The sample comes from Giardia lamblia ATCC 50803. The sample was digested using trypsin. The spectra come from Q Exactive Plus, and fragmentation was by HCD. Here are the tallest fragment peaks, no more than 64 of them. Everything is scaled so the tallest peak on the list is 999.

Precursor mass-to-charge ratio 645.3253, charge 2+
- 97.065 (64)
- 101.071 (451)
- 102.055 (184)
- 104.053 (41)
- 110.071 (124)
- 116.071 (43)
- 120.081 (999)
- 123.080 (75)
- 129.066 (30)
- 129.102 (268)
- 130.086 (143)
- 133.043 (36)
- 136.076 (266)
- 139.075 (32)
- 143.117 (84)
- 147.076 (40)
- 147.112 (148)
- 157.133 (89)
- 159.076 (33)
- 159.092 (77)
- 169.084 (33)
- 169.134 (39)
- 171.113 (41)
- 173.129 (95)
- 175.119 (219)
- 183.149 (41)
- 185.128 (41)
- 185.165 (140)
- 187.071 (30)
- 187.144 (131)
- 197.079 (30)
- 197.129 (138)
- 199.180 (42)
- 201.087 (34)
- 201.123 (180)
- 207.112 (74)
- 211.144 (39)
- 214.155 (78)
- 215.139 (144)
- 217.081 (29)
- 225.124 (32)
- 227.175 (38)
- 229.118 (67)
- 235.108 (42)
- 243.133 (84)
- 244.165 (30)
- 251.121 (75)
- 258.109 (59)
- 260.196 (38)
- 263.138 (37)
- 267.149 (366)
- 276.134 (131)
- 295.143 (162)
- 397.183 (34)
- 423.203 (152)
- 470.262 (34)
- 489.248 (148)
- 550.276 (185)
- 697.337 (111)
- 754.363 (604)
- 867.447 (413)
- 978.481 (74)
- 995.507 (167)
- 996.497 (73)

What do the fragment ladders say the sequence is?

The neutral mass is 1288.636 Da for the 2+ precursor at m/z 645.3253.

y series (read from the C-terminus; start 19.018, water plus a proton):
y1 175.119: +156.101 = R
y? 550.276: +375.157 = a stretch that the mass alone does not identify
y? 697.337: +147.061 = F
y? 754.363: +57.026 = G
y? 867.447: +113.084 = L/I
y? 995.507: +128.060 = Q
The last y ion falls 294.14 short of MH+, which corresponds to a gap consistent with F + F

b series (read from the N-terminus; start 1.007, a proton):
b2 295.143: +294.136 = a gap consistent with F + F
b3 423.203: +128.060 = Q

That gives <294.136>QLGF<375.157>R; these steps do not settle the rest. Mass does not tell L from I, so L stands for either.

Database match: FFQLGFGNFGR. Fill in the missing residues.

294.136: FF, 294.137 by calculation
375.157: GNFG, 375.154 by calculation
Its calculated mass is 1288.635 Da, and the precursor gives 1288.636.

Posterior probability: 99%
Matched peaks: 175.119 = y1, 550.276 = y5, 697.337 = y6, 754.363 = y7, 867.447 = y8, 995.507 = y9, 295.143 = b2, 423.203 = b3, 978.481 = y9-NH3, 267.149 = a2, 143.117 = int. LG-CO, 171.113 = int. LG, 276.134 = int. FQ, 101.071 = Q immonium, 120.081 = F immonium